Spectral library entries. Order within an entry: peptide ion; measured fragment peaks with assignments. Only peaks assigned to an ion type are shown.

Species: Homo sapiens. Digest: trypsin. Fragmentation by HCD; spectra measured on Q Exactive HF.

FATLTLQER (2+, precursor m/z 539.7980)
120.081=100 = imm(F)
175.119=52 = y1
191.118=33 = a2
219.113=24 = b2
302.151=11 = b3-H2O
320.163=8 = b3
432.220=9 = y3
545.304=18 = y4
646.351=46 = y5
759.439=21 = y6
860.484=41 = y7
931.528=11 = y8
ID confidence: 99%

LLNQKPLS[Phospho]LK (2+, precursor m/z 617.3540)
129.103=11 = y1-H2O
130.087=2 = y1-NH3
147.113=7 = y1
199.181=16 = a2
227.176=11 = b2
243.110=4 = int(NQ)
260.198=2 = y2
329.219=2 = y3-H3PO4
341.220=4 = b3
371.206=2 = int(NQK)
455.281=19 = y8-H3PO4 2+
469.279=2 = b4
504.270=3 = y8 2+
511.824=14 = y9-H3PO4 2+
539.358=15 = y5-H3PO4
560.812=2 = y9 2+
568.366=100 = p-H3PO4 2+
637.335=5 = y5
667.453=8 = y6-H3PO4
765.429=2 = y6
795.511=2 = y7-H3PO4
909.555=17 = y8-H3PO4
989.616=4 = b9-H3PO4
1007.529=3 = y8
ID confidence: 99%

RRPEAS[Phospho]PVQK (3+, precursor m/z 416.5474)
129.103=57 = y1-H2O
130.087=25 = y1-NH3
147.113=29 = y1
157.109=4 = b2 2+
169.134=9 = int(PV-CO)
197.129=3 = int(PV)
257.162=17 = y2-H2O
258.146=30 = y2-NH3
270.157=9 = b4 2+
275.172=14 = y2
296.184=3 = b2-NH3
305.676=6 = b5 2+
313.211=8 = b2
325.188=7 = int(PVQ)
340.187=100 = b6-H3PO4 2+
383.889=68 = p-H3PO4 3+
388.713=24 = b7-H3PO4 2+
389.175=6 = b6 2+
410.545=7 = p-H2O 3+
410.872=8 = p-NH3 3+
438.248=40 = b8-H3PO4 2+
471.294=18 = y4
487.236=20 = b8 2+
502.277=37 = b9-H3PO4 2+
551.266=13 = b9 2+
679.366=15 = b6-H3PO4
ID confidence: 99%